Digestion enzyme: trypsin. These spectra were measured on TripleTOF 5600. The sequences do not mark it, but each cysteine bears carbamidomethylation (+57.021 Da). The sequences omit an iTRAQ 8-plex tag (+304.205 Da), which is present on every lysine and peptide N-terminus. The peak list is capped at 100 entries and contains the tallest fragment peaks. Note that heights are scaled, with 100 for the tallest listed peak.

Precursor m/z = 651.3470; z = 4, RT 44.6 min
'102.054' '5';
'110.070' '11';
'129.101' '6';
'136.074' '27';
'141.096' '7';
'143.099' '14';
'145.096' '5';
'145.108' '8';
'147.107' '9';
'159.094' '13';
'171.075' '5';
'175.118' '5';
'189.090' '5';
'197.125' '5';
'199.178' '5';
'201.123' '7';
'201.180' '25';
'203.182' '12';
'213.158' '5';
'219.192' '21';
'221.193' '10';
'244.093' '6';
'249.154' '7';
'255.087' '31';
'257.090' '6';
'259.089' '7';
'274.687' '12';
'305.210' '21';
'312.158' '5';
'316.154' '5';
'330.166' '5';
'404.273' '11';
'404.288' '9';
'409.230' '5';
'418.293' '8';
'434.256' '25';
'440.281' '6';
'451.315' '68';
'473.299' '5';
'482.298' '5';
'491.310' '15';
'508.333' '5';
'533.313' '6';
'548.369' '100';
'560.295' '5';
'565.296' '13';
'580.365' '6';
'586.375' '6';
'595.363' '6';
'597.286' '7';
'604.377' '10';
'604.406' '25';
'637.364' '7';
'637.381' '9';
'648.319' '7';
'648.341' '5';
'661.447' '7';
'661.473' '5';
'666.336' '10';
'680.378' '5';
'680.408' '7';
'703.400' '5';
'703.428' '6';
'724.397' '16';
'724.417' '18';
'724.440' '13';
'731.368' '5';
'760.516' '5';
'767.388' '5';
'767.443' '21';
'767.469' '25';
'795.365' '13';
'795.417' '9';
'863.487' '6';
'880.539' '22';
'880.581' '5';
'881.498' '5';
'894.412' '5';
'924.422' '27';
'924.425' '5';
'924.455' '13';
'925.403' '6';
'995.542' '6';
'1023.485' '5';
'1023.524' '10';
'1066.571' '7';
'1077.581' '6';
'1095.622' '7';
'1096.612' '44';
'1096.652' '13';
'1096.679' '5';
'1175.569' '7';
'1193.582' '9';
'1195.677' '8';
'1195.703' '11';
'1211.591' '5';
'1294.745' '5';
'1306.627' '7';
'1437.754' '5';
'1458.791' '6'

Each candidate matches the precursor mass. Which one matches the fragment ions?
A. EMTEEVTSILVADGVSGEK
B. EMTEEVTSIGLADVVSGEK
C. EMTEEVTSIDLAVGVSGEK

Option A. Looking at matched b and y ions, we get 13 for A, 10 for B and 10 for C.

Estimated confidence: high
Marked peaks: 451.315 y1; 434.256 b1; 724.417 y4; 565.296 b2; 666.336 b3; 1193.582 b8-H2O; 637.381 y3; 1066.571 y8; 1306.627 b9-H2O; 995.542 y7; 863.487 y6-NH3; 580.365 y2; 1437.754 b10; 1211.591 b8; 648.341 b3-H2O; 102.054 imm(E); 924.425 b5; 1023.485 b6